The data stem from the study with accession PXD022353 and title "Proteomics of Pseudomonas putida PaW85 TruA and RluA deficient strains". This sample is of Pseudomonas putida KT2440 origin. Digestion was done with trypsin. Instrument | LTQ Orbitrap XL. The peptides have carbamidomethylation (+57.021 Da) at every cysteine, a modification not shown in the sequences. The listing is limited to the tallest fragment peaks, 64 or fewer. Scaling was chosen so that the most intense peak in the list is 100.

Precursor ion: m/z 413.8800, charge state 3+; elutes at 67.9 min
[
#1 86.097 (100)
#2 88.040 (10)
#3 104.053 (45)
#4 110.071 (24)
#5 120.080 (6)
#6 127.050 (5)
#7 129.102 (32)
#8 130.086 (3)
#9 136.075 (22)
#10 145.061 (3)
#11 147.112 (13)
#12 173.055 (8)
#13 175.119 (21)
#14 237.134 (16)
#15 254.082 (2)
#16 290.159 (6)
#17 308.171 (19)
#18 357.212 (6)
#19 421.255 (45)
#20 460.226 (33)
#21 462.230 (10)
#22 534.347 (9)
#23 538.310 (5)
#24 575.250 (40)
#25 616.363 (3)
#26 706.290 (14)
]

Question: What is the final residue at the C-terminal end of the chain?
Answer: That is arginine (R).

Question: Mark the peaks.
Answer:
m/z 175.119: y1 +R
m/z 460.226: y4 +GNN
m/z 575.250: y5 +D
m/z 706.290: y6 +M
m/z 237.134: b2 +HV
m/z 308.171: b3 +A
m/z 421.255: b4 +I
m/z 290.159: b3-H2O
m/z 145.061: int. DG-CO
m/z 173.055: int. DG
m/z 86.097: L/I immonium
m/z 88.040: D immonium
m/z 104.053: M immonium
m/z 110.071: H immonium

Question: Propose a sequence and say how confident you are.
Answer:
- HVAIIMDGNNR (0.99)